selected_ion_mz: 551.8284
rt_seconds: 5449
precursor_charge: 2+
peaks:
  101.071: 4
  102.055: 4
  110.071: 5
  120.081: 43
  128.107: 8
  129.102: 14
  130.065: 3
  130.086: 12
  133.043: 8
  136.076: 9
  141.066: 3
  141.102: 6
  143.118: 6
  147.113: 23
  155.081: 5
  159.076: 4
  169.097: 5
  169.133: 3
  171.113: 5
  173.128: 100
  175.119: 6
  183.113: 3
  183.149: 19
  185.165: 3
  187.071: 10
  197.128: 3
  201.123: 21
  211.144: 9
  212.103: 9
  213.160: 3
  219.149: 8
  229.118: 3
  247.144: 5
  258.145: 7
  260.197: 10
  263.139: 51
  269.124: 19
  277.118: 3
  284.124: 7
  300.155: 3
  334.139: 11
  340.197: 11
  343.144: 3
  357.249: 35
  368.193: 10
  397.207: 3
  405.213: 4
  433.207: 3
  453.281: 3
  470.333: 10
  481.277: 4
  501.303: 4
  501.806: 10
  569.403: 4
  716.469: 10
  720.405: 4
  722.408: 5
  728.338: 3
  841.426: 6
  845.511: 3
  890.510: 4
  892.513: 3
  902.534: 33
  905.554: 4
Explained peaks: y1+ (147.113); y2+ (260.197); y3+ (357.249); y4+ (470.333); y5+ (569.403); y6+ (716.469); y7+ (845.511); y8+ (902.534); b2+ (201.123); b3+ (258.145); y1-H2O+ (129.102); y1-NH3+ (130.086); b2-H2O+ (183.113); a2+ (173.128); internal LG-CO (143.118); internal GE-CO (159.076); internal LG (171.113); internal LP-CO (183.149); internal VL-CO (185.165); internal GE (187.071); internal LP (211.144); internal VL (213.160); internal FV-CO (219.149); internal FV (247.144); internal EF (277.118); internal LGE (300.155); internal GEF (334.139); internal GEFV (433.207); imm E (102.055); imm F (120.081)
Best match: SLGEFVLPLK
Match confidence: high, 99%
Modified residues: none; Formula: C53H87N11O14; Precursor mass error: -1.0 ppm; Bond coverage: 8 of 9; Stretches of unproven order: S1-L2

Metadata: Species: Brugia malayi. The sample: material: microfilariae; time: microfilariae; treatment: PNGase F deglycosylation in 18O water; extract: total tryptic peptides (no enrichment). Enzyme: trypsin. Data were collected with HCD fragmentation on Q Exactive.